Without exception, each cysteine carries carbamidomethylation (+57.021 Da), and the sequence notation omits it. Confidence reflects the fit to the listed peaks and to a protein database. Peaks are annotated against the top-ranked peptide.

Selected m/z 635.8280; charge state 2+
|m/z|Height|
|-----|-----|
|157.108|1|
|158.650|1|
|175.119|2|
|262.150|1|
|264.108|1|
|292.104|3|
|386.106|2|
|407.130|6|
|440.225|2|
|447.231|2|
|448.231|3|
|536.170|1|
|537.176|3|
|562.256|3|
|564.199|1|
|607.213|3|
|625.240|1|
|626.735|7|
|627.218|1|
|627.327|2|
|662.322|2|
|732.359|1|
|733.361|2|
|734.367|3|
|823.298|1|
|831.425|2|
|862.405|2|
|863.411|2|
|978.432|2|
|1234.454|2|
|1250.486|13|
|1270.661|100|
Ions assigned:
mz,ion
440.23,b(4)
831.43,y(8)
175.12,y(1)
627.33,parent-NH3++
262.15,y(2)
157.11,y(1)-H2O
Leading candidate: RAPDQAAEIGSR
Match probability: 90%
Modifications: none; Molecular formula: C51H87N19O19; Theoretical neutral mass: 1269.6426 Da; Error: -0.9 ppm; Explained intensity: 5%; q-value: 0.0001; Protein's organism: Homo sapiens; Observed mass: 1269.641 Da; Residues the ladder does not order: R1-D4, Q5-G10

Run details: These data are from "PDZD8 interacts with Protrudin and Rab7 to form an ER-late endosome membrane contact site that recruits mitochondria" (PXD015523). Organism: Homo sapiens. The sample: strain: HCT116; material: cells; treatment: DSP crosslinking; extract: immunoprecipitation, on-bead tryptic digest. The digesting enzyme was trypsin. Recorded on Q Exactive Plus. Fragment peaks have been charge-reduced to 1+ wherever their charge could be determined.